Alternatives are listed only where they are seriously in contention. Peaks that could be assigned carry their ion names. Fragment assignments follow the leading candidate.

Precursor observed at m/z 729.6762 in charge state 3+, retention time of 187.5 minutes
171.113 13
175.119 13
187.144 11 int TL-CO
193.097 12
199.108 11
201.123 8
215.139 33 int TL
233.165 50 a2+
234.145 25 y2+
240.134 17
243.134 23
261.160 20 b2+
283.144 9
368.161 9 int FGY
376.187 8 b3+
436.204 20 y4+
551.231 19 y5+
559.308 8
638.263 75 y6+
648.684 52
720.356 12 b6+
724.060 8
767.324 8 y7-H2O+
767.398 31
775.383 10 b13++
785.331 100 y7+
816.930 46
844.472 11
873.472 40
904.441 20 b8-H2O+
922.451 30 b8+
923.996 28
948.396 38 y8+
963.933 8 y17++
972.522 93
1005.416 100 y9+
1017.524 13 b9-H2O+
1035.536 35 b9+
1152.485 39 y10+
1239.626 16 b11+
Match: FLDTKDTTLFGYFSDSDSK
ID confidence: almost certain, 99%
Competing matches: none
Modifications: none; Chemical formula: C99H143N21O35; Backbone bonds with an ion: 12 of 18; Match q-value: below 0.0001; Residues whose order the peaks leave open: F1-L2, T4-D6, S16-D17, S18-K19

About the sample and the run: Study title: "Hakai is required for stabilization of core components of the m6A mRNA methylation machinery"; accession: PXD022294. The analysed material came from Drosophila melanogaster. Sample conditions: strain: S2R+; material: cells; genotype: control knockdown (lacZ dsRNA). The protein sample was treated with trypsin for digestion. Measured on Q Exactive Plus (HCD).